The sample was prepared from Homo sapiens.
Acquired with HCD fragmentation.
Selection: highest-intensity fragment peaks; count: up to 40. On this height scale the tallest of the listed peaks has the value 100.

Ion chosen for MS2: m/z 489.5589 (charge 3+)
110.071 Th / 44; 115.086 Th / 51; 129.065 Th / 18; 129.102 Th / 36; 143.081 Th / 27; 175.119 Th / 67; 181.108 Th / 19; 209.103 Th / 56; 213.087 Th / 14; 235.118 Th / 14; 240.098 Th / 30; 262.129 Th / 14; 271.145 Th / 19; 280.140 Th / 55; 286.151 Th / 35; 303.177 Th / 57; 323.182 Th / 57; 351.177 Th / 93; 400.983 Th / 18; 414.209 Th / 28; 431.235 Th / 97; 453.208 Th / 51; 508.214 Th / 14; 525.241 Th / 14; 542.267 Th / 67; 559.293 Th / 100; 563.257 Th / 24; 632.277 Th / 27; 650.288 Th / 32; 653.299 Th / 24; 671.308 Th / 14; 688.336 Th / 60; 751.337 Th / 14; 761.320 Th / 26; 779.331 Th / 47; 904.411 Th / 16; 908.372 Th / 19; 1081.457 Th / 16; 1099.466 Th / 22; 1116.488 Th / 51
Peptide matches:
- AAAHPDSEEQQQR (prob. 98%)
PTMs: none | Chemical formula: C58H91N21O24 | Calculated monoisotopic mass: 1465.6546 Da | Mass error: +0.2 ppm | Cleavages seen: 9 of 12 | Species: Homo sapiens | Precursor neutral mass: 1465.655 Da | Stretches of unproven order: A3-H4, P5-D6
Fragment assignments:
| m/z | ion |
|---|---|
| 175.119 | y1 +R |
| 303.177 | y2 +Q |
| 431.235 | y3 +Q |
| 559.293 | y4 +Q |
| 688.336 | y5 +E |
| 904.411 | y7 +SE |
| 1116.488 | y9 +PD |
| 143.081 | b2 +AA |
| 351.177 | b4 +AH |
| 563.257 | b6 +PD |
| 650.288 | b7 +S |
| 779.331 | b8 +E |
| 908.372 | b9 +E |
| 286.151 | y2-NH3 |
| 414.209 | y3-NH3 |
| 542.267 | y4-NH3 |
| 671.308 | y5-NH3 |
| 1099.466 | y9-NH3 |
| 632.277 | b7-H2O |
| 761.320 | b8-H2O |
| 115.086 | a2 |
| 323.182 | a4 |
| 751.337 | a8 |
| 181.108 | int(AH-CO) |
| 209.103 | int(AH) |
| 213.087 | int(PD) |
| 235.118 | int(HP) |
| 280.140 | int(AAH) |
| 110.071 | H immonium |